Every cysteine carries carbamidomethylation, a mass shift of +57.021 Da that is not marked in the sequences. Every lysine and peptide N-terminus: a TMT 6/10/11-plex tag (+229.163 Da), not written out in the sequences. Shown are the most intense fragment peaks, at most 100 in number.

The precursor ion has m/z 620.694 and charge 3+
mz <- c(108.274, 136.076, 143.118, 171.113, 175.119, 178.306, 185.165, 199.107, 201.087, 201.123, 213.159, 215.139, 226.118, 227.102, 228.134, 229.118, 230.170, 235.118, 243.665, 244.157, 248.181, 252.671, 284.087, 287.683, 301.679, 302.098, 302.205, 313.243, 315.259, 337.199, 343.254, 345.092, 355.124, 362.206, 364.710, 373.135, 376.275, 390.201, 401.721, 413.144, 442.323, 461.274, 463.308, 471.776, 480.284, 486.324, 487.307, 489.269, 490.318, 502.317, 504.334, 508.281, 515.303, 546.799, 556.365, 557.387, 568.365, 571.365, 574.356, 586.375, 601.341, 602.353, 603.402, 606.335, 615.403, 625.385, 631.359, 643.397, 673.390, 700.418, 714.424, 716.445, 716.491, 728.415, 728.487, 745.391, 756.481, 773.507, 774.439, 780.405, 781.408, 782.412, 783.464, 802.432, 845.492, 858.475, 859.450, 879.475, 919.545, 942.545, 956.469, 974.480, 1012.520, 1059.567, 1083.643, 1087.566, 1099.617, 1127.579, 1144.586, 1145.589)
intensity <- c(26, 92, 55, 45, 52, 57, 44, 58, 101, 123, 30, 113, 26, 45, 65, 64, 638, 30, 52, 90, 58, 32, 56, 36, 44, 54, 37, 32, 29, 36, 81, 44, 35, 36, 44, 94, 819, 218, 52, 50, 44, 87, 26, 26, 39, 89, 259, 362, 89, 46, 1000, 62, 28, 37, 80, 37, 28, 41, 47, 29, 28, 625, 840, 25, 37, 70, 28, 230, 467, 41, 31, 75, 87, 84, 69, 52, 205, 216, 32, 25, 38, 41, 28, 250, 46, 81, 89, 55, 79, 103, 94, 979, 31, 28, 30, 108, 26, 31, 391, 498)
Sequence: CVIAEGDLGIVQK (very high)
Modifications: only the fixed ones
Chemical formula: C76[13C]8H144N18[15N]2O24S
Calculated mass: 1859.0592 Da
Matched intensity: 75%
Bonds covered: 12 of 12
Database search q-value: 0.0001
Species: Mus musculus
Observed mass: 1859.060 Da
Peak identities:
LG-CO internal	143.118
LG internal	171.113
VI-CO internal	185.165
AE internal	201.087
DL-CO internal	201.123
VI internal	213.159
VQ internal	228.134
DL internal	229.118
whole tag	230.170
y2-NH3^2+	244.157
y2^2+	252.671
EGD-H2O internal	284.087
EGD internal	302.098
y3^2+	302.205
a1	362.206
AEGD internal	373.135
y1	376.275
b1	390.201
a2	461.274
y2-H2O	486.324
y2-NH3	487.307
b2	489.269
y2	504.334
a3	574.356
y3-NH3	586.375
b3	602.353
y3	603.402
b4	673.390
y4	716.491
y5-NH3	756.481
y5	773.507
a5	774.439
b5	802.432
b6	859.450
b7-H2O	956.469
b7	974.480
a8	1059.567
b8	1087.566
b9	1144.586
b9 isotope	1145.589

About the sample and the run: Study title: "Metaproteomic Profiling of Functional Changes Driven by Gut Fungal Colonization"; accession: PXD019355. The sample was sourced from Mus musculus. Conditions of this sample: material: jejunal tissue. The enzyme used for digestion was trypsin. Instrument and fragmentation method: Orbitrap Fusion Lumos, HCD.